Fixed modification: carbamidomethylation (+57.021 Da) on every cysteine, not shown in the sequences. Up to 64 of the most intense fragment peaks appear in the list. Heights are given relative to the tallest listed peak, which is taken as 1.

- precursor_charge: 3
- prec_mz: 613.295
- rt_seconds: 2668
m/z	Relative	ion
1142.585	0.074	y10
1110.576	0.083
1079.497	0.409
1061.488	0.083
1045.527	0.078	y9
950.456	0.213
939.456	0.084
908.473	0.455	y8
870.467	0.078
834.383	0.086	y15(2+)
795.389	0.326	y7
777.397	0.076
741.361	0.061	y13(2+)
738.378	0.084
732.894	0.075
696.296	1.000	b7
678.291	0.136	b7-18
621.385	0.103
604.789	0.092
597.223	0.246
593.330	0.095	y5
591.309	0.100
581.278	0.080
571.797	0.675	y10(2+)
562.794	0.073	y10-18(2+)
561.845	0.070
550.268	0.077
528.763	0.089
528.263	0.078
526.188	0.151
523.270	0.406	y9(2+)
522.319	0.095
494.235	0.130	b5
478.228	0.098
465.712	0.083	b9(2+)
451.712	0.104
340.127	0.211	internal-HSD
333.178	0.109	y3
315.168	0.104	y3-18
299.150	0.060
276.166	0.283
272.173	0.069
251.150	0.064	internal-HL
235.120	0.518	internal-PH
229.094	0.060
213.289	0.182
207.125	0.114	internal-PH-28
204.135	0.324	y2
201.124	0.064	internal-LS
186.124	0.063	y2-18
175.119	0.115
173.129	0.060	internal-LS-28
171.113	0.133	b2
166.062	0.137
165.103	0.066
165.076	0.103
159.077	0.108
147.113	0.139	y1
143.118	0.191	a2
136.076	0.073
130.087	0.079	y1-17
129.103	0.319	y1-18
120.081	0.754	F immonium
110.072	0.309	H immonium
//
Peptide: VAGEHSDPHLSDFLEGK (very high, 99%)
Molecular formula: C80H120N22O28
Calculated monoisotopic mass: 1836.8642 Da
Intensity explained: 65%
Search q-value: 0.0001
Neutral mass: 1836.863 Da

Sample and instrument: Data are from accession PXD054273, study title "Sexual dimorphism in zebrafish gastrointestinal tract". The sample analysed here came from Danio rerio. Experimental condition: material: gastrointestinal tract. Digest: trypsin. MS instrument: Q Exactive HF | fragmentation: HCD.